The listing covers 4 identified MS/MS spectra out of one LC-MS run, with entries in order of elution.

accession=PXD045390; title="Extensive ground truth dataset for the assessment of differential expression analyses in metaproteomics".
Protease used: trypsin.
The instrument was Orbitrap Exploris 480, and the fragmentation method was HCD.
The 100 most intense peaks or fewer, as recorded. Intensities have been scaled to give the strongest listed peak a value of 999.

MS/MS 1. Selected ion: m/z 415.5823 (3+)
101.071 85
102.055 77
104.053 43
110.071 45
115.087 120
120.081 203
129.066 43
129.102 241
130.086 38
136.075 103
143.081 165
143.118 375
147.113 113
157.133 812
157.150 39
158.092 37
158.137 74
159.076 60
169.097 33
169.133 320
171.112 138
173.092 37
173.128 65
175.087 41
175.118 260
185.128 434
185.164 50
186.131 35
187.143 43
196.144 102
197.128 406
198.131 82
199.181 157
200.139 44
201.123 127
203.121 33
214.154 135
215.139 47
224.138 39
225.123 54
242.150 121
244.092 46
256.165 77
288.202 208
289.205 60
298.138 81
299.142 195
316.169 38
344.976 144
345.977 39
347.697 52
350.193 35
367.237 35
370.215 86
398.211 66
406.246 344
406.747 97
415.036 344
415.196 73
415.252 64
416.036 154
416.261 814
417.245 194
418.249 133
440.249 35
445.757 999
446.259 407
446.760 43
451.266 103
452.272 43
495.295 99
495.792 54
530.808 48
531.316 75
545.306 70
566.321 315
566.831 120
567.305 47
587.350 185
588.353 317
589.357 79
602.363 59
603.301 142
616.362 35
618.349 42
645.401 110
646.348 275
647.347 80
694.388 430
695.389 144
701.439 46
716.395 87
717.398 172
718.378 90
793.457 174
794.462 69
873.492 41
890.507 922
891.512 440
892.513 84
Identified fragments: 115.087 [internal-AA-CO], 136.075 [imm(Y)], 143.081 [internal-AA], 143.118 [internal-AV-CO], 157.133 [a2], 158.092 [y1-NH3], 158.137 [a2+i], 169.133 [internal-VP-CO], 171.112 [internal-AV], 175.118 [y1], 185.128 [b2], 186.131 [b2+i], 197.128 [internal-VP], 198.131 [internal-VP+i], 242.150 [internal-AAV], 256.165 [b3], 288.202 [y2], 289.205 [y2+i], 347.697 [y5^2], 440.249 [internal-PVKD], 445.757 [y7^2], 446.259 [y7^2+i], 446.760 [y7^2+2i], 451.266 [y3], 452.272 [y3+i], 495.295 [y8^2], 495.792 [y8^2+i], 530.808 [y9^2], 694.388 [y5], 695.389 [y5+i], 716.395 [internal-PVKDYI], 793.457 [y6], 794.462 [y6+i], 890.507 [y7], 891.512 [y7+i], 892.513 [y7+2i]
Peptide: LAAVPVKDYIR [99%]
Precursor mass error: -3.0 ppm | Protein: KAP NTPase domain-containing protein (pRL100038, Q1M890) | Order not shown by the fragments: L1-A2, K7-D8

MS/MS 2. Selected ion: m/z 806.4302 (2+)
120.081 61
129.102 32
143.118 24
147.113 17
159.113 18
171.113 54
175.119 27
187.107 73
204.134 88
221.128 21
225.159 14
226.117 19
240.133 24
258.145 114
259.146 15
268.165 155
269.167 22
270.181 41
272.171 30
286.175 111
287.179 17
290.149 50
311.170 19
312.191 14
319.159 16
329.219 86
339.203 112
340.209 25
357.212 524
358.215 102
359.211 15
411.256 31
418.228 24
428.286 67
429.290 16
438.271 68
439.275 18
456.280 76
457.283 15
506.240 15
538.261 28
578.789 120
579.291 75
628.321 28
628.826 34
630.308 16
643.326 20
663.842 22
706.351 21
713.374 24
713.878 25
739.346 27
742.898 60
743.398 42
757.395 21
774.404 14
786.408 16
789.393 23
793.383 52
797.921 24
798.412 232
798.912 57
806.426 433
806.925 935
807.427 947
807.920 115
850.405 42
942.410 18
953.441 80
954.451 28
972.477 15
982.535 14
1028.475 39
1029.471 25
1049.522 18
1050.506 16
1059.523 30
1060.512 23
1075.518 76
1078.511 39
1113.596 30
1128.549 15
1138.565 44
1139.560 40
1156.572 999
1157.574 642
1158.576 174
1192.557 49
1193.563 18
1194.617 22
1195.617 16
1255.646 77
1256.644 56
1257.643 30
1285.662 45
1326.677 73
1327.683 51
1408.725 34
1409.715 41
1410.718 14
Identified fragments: 129.102 [y1-H2O], 143.118 [internal-VA-CO], 147.113 [y1], 159.113 [a2], 171.113 [internal-VA], 187.107 [b2], 204.134 [y2], 240.133 [internal-SVA-H2O], 258.145 [internal-SVA], 259.146 [internal-SVA+i], 268.165 [b3-H2O], 269.167 [b3-H2O+i], 270.181 [internal-VAV], 286.175 [b3], 287.179 [b3+i], 319.159 [y3], 329.219 [a4], 339.203 [b4-H2O], 340.209 [b4-H2O+i], 357.212 [b4], 358.215 [b4+i], 418.228 [y4], 428.286 [a5], 429.290 [a5+i], 438.271 [b5-H2O], 439.275 [b5-H2O+i], 456.280 [b5], 457.283 [b5+i], 578.789 [y10^2], 579.291 [y10^2+i], 628.321 [y11^2], 628.826 [y11^2+i], 630.308 [y6], 663.842 [y12^2], 713.374 [y13^2], 713.878 [y13^2+i], 739.346 [internal-PSWRPD], 786.408 [y7], 797.921 [prec-NH3^2], 806.426 [prec^2], 972.477 [y8], 982.535 [b9], 1059.523 [y9], 1138.565 [y10-H2O], 1139.560 [y10-H2O+i], 1156.572 [y10], 1157.574 [y10+i], 1158.576 [y10+2i], 1194.617 [b11], 1195.617 [b11+i], 1255.646 [y11], 1256.644 [y11+i], 1257.643 [y11+2i], 1326.677 [y12], 1327.683 [y12+i], 1408.725 [b13]
Peptide: VSVAVPSWRPDVDGK [99%]
Precursor mass error: +2.6 ppm | Order not shown by the fragments: V1-S2, P10-D11

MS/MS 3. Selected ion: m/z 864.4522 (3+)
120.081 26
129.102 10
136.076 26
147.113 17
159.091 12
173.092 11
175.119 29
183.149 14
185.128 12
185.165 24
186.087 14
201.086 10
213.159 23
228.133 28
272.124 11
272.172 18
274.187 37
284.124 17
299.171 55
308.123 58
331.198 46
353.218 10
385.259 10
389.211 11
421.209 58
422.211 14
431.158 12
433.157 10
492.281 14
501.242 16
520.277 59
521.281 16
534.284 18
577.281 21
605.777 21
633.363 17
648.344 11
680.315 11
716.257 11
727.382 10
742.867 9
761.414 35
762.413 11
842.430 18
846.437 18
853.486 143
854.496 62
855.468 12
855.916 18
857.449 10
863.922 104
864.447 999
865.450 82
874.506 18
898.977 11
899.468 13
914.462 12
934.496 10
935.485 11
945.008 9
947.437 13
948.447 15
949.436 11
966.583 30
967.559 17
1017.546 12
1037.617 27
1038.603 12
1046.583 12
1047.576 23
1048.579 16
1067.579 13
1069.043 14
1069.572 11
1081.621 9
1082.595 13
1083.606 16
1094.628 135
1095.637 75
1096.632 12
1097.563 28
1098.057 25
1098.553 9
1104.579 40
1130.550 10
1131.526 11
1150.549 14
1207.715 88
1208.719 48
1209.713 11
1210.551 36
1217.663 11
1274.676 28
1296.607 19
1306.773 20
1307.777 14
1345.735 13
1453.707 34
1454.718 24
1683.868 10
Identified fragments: 159.091 [imm(W)], 175.119 [y1], 228.133 [b2], 299.171 [b3], 389.211 [y7^2], 727.382 [y13^2], 842.430 [y15^2], 864.447 [prec^3], 898.977 [y16^2], 914.462 [y8], 1069.043 [y19^2], 1097.563 [y20^2], 1098.057 [y20^2+i], 1098.553 [y20^2+2i], 1130.550 [y10], 1683.868 [y15]
Peptide: INAVGPGWIETPLLSEHLEATSTR [90%]
Precursor mass error: -1.7 ppm | Protein: Short-chain dehydrogenase/reductase (RL3833, Q1MCK7) | Order not shown by the fragments: I1-N2, P6-W8, E10-T11, P12-L14, S15-E16, L18-T23

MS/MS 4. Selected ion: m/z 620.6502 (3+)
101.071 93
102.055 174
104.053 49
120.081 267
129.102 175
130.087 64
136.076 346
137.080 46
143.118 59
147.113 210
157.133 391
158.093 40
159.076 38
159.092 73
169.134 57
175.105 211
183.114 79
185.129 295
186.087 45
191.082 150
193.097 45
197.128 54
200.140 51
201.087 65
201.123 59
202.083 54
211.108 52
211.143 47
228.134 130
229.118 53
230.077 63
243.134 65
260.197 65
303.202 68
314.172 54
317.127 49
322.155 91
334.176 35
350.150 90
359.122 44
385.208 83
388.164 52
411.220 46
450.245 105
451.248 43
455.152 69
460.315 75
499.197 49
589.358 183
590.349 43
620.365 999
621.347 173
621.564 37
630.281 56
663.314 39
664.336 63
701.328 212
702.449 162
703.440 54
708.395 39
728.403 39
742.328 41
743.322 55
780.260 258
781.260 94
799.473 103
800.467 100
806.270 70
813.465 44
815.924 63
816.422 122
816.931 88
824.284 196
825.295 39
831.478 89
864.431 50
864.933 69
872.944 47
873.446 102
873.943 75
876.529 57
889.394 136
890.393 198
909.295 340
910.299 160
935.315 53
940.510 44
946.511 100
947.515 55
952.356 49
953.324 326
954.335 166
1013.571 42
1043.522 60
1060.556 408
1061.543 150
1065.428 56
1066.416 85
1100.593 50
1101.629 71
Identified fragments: 102.055 [imm(E)], 104.053 [imm(M)], 129.102 [y1-H2O], 130.087 [y1-NH3], 147.113 [y1], 157.133 [a2], 185.129 [b2], 260.197 [y2], 314.172 [b3], 317.127 [internal-AMN], 359.122 [internal-NDE], 385.208 [b4], 388.164 [internal-AMNA], 460.315 [y4], 589.358 [y5], 664.336 [y12-NH3^2], 701.328 [b7], 702.449 [y6], 813.465 [y7-H2O], 831.478 [y7], 946.511 [y8], 947.515 [y8+i], 1043.522 [y9-NH3], 1060.556 [y9]
Peptide: ALEAMNAVNDEIESLIK [99%]
Precursor mass error: -3.1 ppm | Order not shown by the fragments: A1-L2, M5-A7, S14-L15